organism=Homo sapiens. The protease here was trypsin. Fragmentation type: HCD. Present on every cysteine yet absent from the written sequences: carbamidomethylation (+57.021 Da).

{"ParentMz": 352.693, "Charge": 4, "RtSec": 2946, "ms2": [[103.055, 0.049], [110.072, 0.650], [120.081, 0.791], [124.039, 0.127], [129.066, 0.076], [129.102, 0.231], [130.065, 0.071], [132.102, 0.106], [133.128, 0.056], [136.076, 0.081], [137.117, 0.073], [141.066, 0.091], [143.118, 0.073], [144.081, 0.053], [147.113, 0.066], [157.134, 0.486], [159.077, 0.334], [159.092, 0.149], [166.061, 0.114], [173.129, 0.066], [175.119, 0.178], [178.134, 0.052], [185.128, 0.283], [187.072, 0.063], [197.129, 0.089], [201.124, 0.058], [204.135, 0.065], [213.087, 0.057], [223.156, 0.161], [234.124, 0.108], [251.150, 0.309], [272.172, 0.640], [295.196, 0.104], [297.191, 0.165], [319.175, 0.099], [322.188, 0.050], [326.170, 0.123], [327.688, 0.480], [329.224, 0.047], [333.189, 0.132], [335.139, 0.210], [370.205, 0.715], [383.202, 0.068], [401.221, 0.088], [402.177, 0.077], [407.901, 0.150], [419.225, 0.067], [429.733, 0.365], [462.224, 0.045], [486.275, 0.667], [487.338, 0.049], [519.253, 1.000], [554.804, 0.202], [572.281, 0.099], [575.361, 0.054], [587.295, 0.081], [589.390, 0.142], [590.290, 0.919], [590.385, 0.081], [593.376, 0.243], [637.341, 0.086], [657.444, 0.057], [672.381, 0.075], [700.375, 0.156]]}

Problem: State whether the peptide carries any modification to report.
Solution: Nope.

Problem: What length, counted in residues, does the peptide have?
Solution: Residues: 12.

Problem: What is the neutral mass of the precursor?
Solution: 1406.743 Da, obtained as 4 × (m/z − 1.00728).

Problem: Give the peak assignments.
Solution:
175.119 → y1+ +R
272.172 → y2+ +P
327.688 → y5++ +PRE
429.733 → y7++ +GF
486.275 → y8++ +L
554.804 → y9++ +H
370.205 → y9+++
407.901 → y10+++ +L
187.072 → b2+ +DA
383.202 → y3-H2O+
637.341 → y5-NH3+
319.175 → y5-NH3++
159.077 → a2+
157.134 → int AL-CO
185.128 → int AL
223.156 → int LH-CO
251.150 → int LH
322.188 → int ALH
110.072 → Imm-H
120.081 → Imm-F

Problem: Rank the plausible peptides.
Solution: DALHLGFPREPR
Estimated confidence: 99%
Alternative assignments: none found

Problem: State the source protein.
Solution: mRNA decay activator protein ZFP36L2 (ZFP36L2, P47974), residues 240 to 251.